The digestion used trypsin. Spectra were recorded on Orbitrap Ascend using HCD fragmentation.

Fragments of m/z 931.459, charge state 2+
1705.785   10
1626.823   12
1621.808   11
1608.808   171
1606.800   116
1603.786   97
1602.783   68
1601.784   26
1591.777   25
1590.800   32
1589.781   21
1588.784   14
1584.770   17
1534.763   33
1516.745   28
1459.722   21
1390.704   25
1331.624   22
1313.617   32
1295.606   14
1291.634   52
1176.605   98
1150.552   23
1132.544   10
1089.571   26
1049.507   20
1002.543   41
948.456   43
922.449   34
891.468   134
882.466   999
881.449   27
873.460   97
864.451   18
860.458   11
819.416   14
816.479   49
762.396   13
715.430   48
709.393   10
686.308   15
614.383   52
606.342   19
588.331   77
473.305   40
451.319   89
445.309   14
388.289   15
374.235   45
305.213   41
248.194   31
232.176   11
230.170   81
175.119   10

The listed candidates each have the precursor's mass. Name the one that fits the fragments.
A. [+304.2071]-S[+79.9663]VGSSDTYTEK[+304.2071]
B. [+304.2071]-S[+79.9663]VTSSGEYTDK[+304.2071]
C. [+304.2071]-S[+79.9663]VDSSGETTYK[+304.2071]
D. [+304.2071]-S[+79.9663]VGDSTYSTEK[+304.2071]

Best fit: C
Tally of matched b and y ions: 3 for A, 3 for B, 10 for C and 3 for D.

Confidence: 99%
Fragment assignments: y1 (451.319), y2 (614.383), y3 (715.430), y4 (816.479), y6 (1002.543), y7 (1089.571), y8 (1176.605), y9 (1291.634), y10 (1390.704), b3 (686.308), b2-H3PO4 (473.305), b3-H3PO4 (588.331), b5-H3PO4 (762.396), b6-H3PO4 (819.416), b7-H3PO4 (948.456), b8-H3PO4 (1049.507), b9-H3PO4 (1150.552), b10-H3PO4 (1313.617), p-H3PO4²⁺ (882.466), p-H2O²⁺ (922.449), tag ion (305.213)